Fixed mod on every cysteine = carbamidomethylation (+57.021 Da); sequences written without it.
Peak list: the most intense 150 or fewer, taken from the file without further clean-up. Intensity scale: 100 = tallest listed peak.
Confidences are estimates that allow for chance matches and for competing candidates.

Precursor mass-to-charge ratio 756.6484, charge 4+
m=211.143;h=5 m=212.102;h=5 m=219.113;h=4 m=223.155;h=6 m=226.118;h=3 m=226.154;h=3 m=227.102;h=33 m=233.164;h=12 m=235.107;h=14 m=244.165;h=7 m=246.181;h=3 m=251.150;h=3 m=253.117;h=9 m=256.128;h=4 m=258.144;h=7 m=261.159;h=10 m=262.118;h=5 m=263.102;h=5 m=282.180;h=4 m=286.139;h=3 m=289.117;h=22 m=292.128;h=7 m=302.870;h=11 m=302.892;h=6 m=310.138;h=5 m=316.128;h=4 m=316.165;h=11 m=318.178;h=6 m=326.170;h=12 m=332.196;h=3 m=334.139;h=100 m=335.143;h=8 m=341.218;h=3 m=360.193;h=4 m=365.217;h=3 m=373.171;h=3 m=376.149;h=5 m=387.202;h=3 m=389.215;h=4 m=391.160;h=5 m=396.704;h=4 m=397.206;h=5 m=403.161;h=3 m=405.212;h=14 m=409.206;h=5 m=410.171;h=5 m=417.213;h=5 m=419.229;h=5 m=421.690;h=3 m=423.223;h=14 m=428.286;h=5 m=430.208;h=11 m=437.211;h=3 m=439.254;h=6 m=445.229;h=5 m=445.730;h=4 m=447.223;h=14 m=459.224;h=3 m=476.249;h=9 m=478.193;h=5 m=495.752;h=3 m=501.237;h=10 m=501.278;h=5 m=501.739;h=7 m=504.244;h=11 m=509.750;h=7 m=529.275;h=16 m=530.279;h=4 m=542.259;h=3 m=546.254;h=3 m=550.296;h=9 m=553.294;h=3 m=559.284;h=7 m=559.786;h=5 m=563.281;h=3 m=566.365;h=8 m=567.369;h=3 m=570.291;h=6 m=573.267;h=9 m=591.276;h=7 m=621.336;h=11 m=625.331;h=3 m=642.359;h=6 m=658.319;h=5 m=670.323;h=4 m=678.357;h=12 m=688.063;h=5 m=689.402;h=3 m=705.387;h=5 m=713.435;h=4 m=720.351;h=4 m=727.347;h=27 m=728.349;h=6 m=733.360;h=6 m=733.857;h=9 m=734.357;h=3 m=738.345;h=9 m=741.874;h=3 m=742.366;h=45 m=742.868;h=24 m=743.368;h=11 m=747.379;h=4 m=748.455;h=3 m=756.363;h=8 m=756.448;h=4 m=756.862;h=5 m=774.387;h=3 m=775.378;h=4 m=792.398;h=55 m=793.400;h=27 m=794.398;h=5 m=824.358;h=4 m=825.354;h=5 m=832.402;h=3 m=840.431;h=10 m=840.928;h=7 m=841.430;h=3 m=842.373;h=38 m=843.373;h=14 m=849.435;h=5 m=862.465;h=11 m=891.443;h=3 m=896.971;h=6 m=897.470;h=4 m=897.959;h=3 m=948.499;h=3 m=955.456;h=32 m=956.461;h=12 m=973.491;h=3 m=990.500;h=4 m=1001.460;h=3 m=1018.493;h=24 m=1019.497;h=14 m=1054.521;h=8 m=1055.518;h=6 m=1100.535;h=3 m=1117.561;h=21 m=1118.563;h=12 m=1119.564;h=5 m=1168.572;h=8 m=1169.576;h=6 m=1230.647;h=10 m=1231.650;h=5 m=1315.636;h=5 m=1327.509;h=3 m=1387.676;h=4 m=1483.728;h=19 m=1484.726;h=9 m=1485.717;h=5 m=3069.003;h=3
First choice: HIADLAGNPEVILPVPAFNVIN[Deamidated]GGSHAGNK isolated at M+1
How sure: highly likely, 90%
Runners-up: none close
Molecular formula: C135H212N38O41
Calculated monoisotopic mass: 3021.5672 Da
Intensity explained: 60%
Cleavages seen: 22 of 29
Neutral mass: 3022.564 Da (M+1 peak)
Residues the ladder does not order: H1-I2, A3-D4, P14-V15, P16-A17, G24-H26, N29-K30
Ions assigned:
- 261.159: y2
- 318.178: y3
- 389.215: y4
- 670.323: y7
- 727.347: y8
- 842.373: y9
- 421.690: y9²⁺
- 955.456: y10
- 1054.521: y11
- 1168.572: y12
- 1315.636: y13
- 658.319: y13²⁺
- 1483.728: y15
- 742.366: y15²⁺
- 840.431: y17²⁺
- 896.971: y18²⁺
- 251.150: b2
- 437.211: b4
- 219.113: b4²⁺
- 550.296: b5
- 621.336: b6
- 678.357: b7
- 792.398: b8
- 396.704: b8²⁺
- 445.229: b9²⁺
- 1018.493: b10
- 509.750: b10²⁺
- 1117.561: b11
- 559.284: b11²⁺
- 1230.647: b12
- 824.358: y9-H2O
- 825.354: y9-NH3
- 733.360: y15-H2O²⁺
- 733.857: y15-NH3²⁺
- 774.387: b8-H2O
- 775.378: b8-NH3
- 1001.460: b10-NH3
- 501.237: b10-NH3²⁺
- 1100.535: b11-NH3
- 223.155: a2
- 990.500: a10
- 211.143: internal LP
- 212.102: internal NP
- 227.102: internal PE
- 262.118: internal FN
- 286.139: internal IN[Deamidated]G
- 316.165: internal PAF
- 326.170: internal PEV
- 365.217: internal PVPA
- 430.208: internal PAFN
- 439.254: internal PEVI
- 529.275: internal PAFNV
- 642.359: internal PAFNVI
- 397.206: b8²⁺ iso1
- 445.730: b9²⁺ iso1
- 501.739: b10-NH3²⁺ iso1
- 530.279: internal PAFNV iso1
- 559.786: b11²⁺ iso1
- 728.349: y8 iso1
- 734.357: y15-NH3²⁺ iso1
- 742.868: y15²⁺ iso1
- 743.368: y15²⁺ iso2
- 793.400: b8 iso1
- 794.398: b8 iso2
- 840.928: y17²⁺ iso1
- 841.430: y17²⁺ iso2
- 843.373: y9 iso1
- 897.470: y18²⁺ iso1
- 956.461: y10 iso1
- 1019.497: b10 iso1
- 1055.518: y11 iso1
- 1118.563: b11 iso1
- 1119.564: b11 iso2
- 1169.576: y12 iso1
- 1231.650: b12 iso1
- 1484.726: y15 iso1
- 1485.717: y15 iso2

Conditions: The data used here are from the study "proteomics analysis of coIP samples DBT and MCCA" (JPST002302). This one is from Mus musculus. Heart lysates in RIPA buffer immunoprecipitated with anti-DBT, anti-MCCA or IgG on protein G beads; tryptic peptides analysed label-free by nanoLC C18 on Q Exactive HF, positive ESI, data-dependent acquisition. Sample conditions: genotype: wild type; treatment: anti-MCCA antibody pull-down. Enzymatic digestion was performed using trypsin. Ion dissociation was performed by HCD.